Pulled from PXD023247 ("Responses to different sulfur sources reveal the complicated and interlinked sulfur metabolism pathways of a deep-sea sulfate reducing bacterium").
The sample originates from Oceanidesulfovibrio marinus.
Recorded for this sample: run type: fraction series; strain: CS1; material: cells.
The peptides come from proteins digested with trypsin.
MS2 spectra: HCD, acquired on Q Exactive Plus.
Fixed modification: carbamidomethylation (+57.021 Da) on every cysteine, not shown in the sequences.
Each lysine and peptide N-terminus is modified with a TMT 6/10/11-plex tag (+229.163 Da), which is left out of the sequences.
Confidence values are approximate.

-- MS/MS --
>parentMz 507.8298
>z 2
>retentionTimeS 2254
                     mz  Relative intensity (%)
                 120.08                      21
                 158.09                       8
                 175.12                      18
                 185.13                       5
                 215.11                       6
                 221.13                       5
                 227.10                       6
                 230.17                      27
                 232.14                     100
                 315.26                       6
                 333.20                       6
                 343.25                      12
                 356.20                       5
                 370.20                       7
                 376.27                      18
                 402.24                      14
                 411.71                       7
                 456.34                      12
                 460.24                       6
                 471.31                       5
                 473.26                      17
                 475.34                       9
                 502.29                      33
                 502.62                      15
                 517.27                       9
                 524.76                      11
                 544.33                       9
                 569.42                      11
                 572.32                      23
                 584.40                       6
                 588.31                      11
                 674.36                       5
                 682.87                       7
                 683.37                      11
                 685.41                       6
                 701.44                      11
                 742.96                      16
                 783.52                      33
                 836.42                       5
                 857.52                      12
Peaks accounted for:
- 175.12: y1
- 232.14: y2
- 343.25: b1
- 456.34: b2
- 569.42: b3
- 783.52: b5
- 158.09: y1-NH3
- 215.11: y2-NH3
- 315.26: a1
- 230.17: whole tag
First choice: LLIVDGR - good, 95%
Mods: only the fixed ones
Elemental formula: C43[13C]4H84N11[15N]O12
Precursor mass error: +1.4 ppm
Explained intensity: 42%
Bond coverage: 5 of 6
Protein: Uncharacterized protein (DQK91_10340, A0A6P1ZIM4)
Protein positions: 52-58
Residues whose order the peaks leave open: V4-D5